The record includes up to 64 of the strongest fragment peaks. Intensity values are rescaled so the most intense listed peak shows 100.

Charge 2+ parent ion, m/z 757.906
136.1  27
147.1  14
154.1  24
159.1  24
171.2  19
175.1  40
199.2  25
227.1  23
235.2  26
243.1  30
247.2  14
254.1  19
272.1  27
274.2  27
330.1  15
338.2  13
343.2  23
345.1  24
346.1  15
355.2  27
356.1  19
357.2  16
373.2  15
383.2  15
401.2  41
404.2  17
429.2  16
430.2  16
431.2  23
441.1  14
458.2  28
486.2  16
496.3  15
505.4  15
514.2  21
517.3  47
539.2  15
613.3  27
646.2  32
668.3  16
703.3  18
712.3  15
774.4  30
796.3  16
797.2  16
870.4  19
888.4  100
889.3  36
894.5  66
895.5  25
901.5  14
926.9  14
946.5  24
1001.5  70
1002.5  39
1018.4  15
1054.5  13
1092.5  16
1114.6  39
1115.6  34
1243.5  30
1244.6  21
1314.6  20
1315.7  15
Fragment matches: y1 +R (175.1) | y2 +V (274.2) | y4 +NE (517.3) | y5 +E (646.2) | y7 +EL (888.4) | y8 +I (1001.5) | y9 +L (1114.6) | y10 +E (1243.5) | b2 +SA (159.1) | b3 +L (272.1) | b4 +E (401.2) | b5 +L (514.2) | y7-18 (870.4) | b3-18 (254.1) | b4-18 (383.2) | b5-18 (496.3) | a4 (373.2) | a5 (486.2) | y7+i (889.3) | y8+i (1002.5) | y9+i (1115.6) | y10+i (1244.6)
Top hit: SALELIELENEVR (confidence 99%)
Modifications: none | Molecular formula: C65H111N17O24 | Calculated monoisotopic mass: 1513.7988 Da | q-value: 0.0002 | Organism: Trichodesmium erythraeum | Order not shown by the fragments: S1-A2, E7-L8, N10-E11

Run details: The sample is from Trichodesmium erythraeum IMS101. Experimental condition: strain: IMS101. The proteins underwent trypsin digestion. The measurements were made on Orbitrap Fusion. Fragment tolerance: 0.5 m/z.